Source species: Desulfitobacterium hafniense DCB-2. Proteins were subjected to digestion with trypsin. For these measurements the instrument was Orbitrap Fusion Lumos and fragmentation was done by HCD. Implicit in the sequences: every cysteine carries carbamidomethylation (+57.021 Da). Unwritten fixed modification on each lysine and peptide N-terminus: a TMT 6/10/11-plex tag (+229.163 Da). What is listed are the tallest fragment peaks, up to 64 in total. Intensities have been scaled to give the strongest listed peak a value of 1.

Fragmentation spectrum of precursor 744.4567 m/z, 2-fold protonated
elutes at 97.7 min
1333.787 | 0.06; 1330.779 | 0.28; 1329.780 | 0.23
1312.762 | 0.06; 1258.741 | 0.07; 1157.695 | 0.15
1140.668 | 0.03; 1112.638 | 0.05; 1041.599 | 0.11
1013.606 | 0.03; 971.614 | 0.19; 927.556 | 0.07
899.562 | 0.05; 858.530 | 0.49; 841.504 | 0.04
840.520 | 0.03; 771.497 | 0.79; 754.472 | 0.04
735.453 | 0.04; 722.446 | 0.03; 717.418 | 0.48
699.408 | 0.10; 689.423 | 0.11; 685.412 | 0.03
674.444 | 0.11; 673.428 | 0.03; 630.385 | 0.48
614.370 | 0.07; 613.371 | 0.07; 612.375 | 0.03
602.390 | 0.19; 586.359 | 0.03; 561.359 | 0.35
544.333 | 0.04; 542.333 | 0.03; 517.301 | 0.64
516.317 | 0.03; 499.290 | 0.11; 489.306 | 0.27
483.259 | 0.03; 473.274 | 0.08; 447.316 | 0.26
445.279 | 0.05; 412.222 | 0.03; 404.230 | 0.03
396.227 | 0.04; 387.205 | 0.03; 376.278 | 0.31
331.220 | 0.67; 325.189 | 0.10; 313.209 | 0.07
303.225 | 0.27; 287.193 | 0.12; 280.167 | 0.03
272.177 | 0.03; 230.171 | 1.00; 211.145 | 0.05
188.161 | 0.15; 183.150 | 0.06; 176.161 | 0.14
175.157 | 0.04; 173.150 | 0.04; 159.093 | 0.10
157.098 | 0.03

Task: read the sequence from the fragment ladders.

A neutral mass of 1486.899 Da follows from the precursor at m/z 744.4567 with charge 2+.

With water plus a proton (19.018) as the starting point, the y ladder from the C-terminus reads:
y1 376.278: +357.260 = K(+229.16)
y2 447.316: +71.038 = A
y3 561.359: +114.043 = N
y4 674.444: +113.085 = L/I
y5 771.497: +97.053 = P
y6 858.530: +87.033 = S
y7 971.614: +113.084 = L/I
y8 1157.695: +186.081 = W
Gap between the last y ion and the whole peptide (MH+): 330.21 = T with the terminal +229.16

b ions in order from the N-terminus, measured from a proton (1.007):
b1 331.220: +330.213 = T with the terminal +229.16
b2 517.301: +186.081 = W
b3 630.385: +113.084 = L/I
b4 717.418: +87.033 = S
b6 927.556: +210.138 = a gap (could be L/I + P, in either order)
b7 1041.599: +114.043 = N
b8 1112.638: +71.039 = A
Delta (MH+ - H2O - last b): 357.26 = K(+229.16)

The matching sequence is TWLSPLNAK, which has a calculated mass of 1486.891 Da. Telling L from I takes more than these masses.

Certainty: 0.99
Fragment assignments:
imm W: 159.093
internal PL-CO: 183.150
internal PL: 211.145
tag ion: 230.171
a(1): 303.225
internal PLN: 325.189
b(1): 331.220
y(1): 376.278
internal WLS: 387.205
internal PLNA: 396.227
internal SPLN: 412.222
y(2): 447.316
a(2): 489.306
b(2)-H2O: 499.290
b(2): 517.301
y(3)-NH3: 544.333
y(3): 561.359
a(3): 602.390
b(3)-H2O: 612.375
b(3): 630.385
y(4): 674.444
a(4): 689.423
b(4)-H2O: 699.408
b(4): 717.418
prec-H2O^2: 735.453
y(5)-NH3: 754.472
y(5): 771.497
y(6)-H2O: 840.520
y(6)-NH3: 841.504
y(6): 858.530
a(6): 899.562
b(6): 927.556
y(7): 971.614
a(7): 1013.606
b(7): 1041.599
b(8): 1112.638
y(8)-NH3: 1140.668
y(8): 1157.695